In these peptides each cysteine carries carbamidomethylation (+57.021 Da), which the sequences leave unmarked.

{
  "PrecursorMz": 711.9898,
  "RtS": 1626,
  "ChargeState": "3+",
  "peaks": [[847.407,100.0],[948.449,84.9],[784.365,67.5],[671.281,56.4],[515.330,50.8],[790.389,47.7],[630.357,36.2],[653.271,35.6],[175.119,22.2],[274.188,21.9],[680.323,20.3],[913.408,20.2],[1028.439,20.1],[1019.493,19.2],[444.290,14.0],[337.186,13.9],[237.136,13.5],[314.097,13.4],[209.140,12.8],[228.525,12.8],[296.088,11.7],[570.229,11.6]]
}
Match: HVM(+15.99)ADTLEDSATGCDAGIVR [confident, 99%]
Monoisotopic mass: 2132.9467 Da; Mass error: +0.4 ppm; Explained intensity: 90%; Bond coverage: 15 of 19; Protein match: Phosphoribosylformylglycinamidine synthase subunit PurL (purL, Q9A5F0); Species: Caulobacter vibrioides; Observed mass: 2132.948 Da; Stretches of unproven order: H1-V2, M3-D5, G17-I18
What each peak is:
175.119  y1
209.140  a2
237.136  b2
274.188  y2
444.290  y4
515.330  y5
570.229  b5
630.357  y6
653.271  b6-H2O
671.281  b6
784.365  b7
790.389  y7
847.407  y8
913.408  b8
948.449  y9
1019.493  y10
1028.439  b9

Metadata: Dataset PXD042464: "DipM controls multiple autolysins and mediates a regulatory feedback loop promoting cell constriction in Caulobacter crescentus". The sample analysed here came from Caulobacter vibrioides. The study maps protein interaction partners of the cell-division regulator DipM and its autolysin targets in Caulobacter crescentus by crosslinking co-immunoprecipitation and mass spectrometry. These runs belong to the SdpA-FLAG bait experiment, in which the FLAG-tagged lytic transglycosylase SdpA is compared with an untagged SdpA control strain. Sample conditions: strain: NA1000 derivative; material: cells; extract: anti-FLAG co-immunoprecipitation after formaldehyde crosslinking. Proteins were cut into peptides with trypsin. The instrument was Q Exactive Plus, and the fragmentation method was HCD.